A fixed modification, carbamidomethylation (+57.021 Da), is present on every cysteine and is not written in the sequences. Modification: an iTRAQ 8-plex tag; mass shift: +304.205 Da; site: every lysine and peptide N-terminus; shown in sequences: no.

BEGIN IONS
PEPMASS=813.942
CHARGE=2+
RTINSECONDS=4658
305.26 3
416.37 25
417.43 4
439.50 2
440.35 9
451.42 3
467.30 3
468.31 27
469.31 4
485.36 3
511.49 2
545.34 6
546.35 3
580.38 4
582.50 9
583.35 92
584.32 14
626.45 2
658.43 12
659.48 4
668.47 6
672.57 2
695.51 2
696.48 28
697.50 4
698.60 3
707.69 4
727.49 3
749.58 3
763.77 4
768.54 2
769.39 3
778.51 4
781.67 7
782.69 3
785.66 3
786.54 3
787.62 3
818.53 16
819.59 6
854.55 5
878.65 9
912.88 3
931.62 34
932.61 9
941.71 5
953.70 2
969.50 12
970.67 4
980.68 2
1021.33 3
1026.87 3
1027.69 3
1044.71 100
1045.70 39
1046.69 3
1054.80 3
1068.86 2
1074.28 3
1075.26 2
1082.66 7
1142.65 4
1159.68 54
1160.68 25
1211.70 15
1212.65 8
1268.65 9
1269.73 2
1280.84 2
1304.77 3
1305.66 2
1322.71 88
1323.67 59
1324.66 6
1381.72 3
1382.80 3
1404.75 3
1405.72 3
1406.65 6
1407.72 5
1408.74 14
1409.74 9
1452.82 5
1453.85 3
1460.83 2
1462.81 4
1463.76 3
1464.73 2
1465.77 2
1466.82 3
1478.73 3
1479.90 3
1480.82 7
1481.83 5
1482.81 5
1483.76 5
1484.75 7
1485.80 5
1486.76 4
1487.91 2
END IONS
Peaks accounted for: 416.37 = y4; 545.34 = y5; 658.43 = y6; 818.53 = y7; 931.62 = y8; 1044.71 = y9; 1159.68 = y10; 580.38 = y10²⁺; 468.31 = b1; 583.35 = b2; 696.48 = b3; 969.50 = b5; 1082.66 = b6; 1211.70 = b7; 1268.65 = b8; 1381.72 = b9; 1452.82 = b10; 1027.69 = y9-NH3; 1142.65 = y10-NH3; 440.35 = a1; 668.47 = a3; 417.43 = y4 M+1; 469.31 = b1 M+1; 546.35 = y5 M+1; 584.32 = b2 M+1; 659.48 = y6 M+1; 697.50 = b3 M+1; 819.59 = y7 M+1; 932.61 = y8 M+1; 970.67 = b5 M+1; 1045.70 = y9 M+1; 1160.68 = y10 M+1; 1212.65 = b7 M+1; 1269.73 = b8 M+1; 1382.80 = b9 M+1; 1453.85 = b10 M+1
Possible sequences:
#1 YDLLCLEGLAR [99%]
Chemical formula: C65[13C]7H119N18[15N]O21S
Monoisotopic mass: 1625.8754 Da
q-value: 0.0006
Measured neutral mass: 1625.869 Da
Order not shown by the fragments: none

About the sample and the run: Sample: Rattus rattus. Recorded for this sample: material: INS-1E insulinoma cells; strain: INS-1E. Proteins were digested with trypsin. Instrument used: LTQ Orbitrap Velos. Fragmentation used: CID. The fragment scans are low resolution (about ±0.5 m/z).